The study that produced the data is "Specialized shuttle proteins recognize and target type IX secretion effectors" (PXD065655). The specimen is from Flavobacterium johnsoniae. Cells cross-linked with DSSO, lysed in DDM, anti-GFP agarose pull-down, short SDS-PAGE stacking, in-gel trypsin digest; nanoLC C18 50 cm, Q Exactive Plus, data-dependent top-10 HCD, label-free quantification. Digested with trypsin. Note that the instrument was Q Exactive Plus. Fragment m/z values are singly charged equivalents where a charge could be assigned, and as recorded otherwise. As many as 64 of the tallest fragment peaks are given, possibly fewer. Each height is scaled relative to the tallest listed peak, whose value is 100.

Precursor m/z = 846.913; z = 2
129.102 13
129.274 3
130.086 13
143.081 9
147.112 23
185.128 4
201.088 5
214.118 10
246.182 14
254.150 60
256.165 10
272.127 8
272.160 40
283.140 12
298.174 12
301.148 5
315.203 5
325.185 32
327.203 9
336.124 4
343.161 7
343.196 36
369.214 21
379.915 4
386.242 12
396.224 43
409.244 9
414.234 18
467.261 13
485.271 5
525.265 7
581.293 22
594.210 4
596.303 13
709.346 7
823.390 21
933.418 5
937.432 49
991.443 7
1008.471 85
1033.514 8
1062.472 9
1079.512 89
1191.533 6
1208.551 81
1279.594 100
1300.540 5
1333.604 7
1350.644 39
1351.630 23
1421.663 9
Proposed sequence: ASLAAAEAANNQD(cam)YVK
ID confidence: 90%
Runners-up: none close
Chemical formula: C71H113N21O27
Calculated mass: 1691.8115 Da
Share of listed intensity explained: 85%
Residues whose order the peaks leave open: A1-L3
Peak identities: 129.102 is y(1)-H2O, 130.086 is y(1)-NH3, 143.081 is internal AA, 147.112 is y(1), 185.128 is internal LA, 201.088 is internal AE, 214.118 is internal AAA, 246.182 is y(2), 254.150 is b(3)-H2O, 256.165 is internal LAA, 272.160 is b(3), 315.203 is a(4), 325.185 is b(4)-H2O, 327.203 is internal LAAA, 343.161 is internal AAAE, 343.196 is b(4), 386.242 is a(5), 396.224 is b(5)-H2O, 409.244 is y(3), 414.234 is b(5), 467.261 is b(6)-H2O, 485.271 is b(6), 581.293 is y(4), 596.303 is b(7)-H2O, 709.346 is y(5), 823.390 is y(6), 937.432 is y(7), 991.443 is y(8)-NH3, 1008.471 is y(8), 1062.472 is y(9)-NH3, 1079.512 is y(9), 1191.533 is y(10)-NH3, 1208.551 is y(10), 1279.594 is y(11), 1333.604 is y(12)-NH3, 1421.663 is y(13)